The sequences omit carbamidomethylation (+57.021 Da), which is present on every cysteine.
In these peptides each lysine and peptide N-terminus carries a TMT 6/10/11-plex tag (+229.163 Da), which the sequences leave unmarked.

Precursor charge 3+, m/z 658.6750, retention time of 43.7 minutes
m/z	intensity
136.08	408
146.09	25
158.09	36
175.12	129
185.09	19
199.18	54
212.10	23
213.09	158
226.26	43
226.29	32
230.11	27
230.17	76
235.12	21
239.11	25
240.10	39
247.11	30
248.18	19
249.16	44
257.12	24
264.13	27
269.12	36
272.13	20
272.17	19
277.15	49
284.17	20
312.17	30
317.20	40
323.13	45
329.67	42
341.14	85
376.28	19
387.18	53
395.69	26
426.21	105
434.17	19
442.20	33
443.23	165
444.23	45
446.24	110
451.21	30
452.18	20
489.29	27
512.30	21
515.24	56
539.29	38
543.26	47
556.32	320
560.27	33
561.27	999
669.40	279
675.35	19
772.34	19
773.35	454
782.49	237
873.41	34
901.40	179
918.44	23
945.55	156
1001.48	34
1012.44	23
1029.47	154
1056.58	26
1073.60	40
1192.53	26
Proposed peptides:
1. SEDPDQQYLILNT(-18.01)AR 85%
Modified residues: dehydration on T13; Mass error: -1.3 ppm; Cleavages seen: 11 of 14; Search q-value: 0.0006
Assignments:
175.12: y_1
443.23: y_4
556.32: y_5
669.40: y_6
782.49: y_7
945.55: y_8
1073.60: y_9
317.20: b_1
446.24: b_2
561.27: b_3
773.35: b_5
901.40: b_6
1029.47: b_7
1192.53: b_8
158.09: y_1-NH3
312.17: y_3-NH3
426.21: y_4-NH3
539.29: y_5-NH3
1056.58: y_9-NH3
543.26: b_3-H2O
1012.44: b_7-NH3
873.41: a_6
185.09: internal DP-CO
213.09: internal DP
249.16: internal YL-CO
257.12: internal QQ
269.12: internal NT(-18.01)A
277.15: internal YL
341.14: internal PDQ
136.08: immonium Y
230.17: intact tag

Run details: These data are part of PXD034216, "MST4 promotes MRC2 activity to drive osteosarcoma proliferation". The sample derives from Homo sapiens. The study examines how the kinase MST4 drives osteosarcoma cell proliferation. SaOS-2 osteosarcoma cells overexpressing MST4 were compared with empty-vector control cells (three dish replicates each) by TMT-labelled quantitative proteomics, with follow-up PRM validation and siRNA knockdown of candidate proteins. The sample: strain: SaOS-2; material: osteosarcoma cells; tmt mix: MST4 overexpression and empty vector control, three replicates each. The digest was prepared with trypsin. How were the spectra acquired? On Orbitrap Fusion, using HCD.